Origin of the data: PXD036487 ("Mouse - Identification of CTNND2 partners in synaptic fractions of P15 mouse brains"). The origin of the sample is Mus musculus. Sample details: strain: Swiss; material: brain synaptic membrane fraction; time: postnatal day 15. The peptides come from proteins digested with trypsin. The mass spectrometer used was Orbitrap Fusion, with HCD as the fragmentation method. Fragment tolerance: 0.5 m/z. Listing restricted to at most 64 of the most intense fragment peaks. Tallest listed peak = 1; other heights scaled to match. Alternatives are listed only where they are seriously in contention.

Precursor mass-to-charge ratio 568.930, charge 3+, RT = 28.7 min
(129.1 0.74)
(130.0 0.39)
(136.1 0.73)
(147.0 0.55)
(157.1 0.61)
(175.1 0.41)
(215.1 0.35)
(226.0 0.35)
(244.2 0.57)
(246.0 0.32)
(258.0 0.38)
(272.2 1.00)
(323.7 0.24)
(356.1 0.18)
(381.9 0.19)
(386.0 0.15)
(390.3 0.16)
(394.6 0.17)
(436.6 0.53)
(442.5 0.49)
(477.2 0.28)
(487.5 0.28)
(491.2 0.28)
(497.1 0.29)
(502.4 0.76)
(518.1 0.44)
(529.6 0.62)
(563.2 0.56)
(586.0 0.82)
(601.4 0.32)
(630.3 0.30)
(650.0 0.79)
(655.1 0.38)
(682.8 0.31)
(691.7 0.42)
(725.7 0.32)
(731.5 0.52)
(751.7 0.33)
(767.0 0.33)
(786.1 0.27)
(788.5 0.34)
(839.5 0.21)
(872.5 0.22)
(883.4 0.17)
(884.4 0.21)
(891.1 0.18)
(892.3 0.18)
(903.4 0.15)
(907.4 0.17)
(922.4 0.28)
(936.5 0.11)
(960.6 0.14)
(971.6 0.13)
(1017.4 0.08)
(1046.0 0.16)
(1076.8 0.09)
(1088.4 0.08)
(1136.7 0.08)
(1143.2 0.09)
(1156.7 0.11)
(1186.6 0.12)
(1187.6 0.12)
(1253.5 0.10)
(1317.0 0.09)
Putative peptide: EEAQGWMGQAVQGGTR - strong
Mods: none; Formula: C70H109N23O25S; Theoretical neutral mass: 1703.7686 Da; Explained intensity: 15%; Taxon: Mus musculus; Measured neutral mass: 1703.768 Da
Peak labels:
mz,ion
175.1,y1
390.3,y4
518.1,y5
788.5,y15^2
1017.4,b9
1088.4,b10
1187.6,b11
157.1,y1-18
497.1,b5-18
563.2,precursor-18^3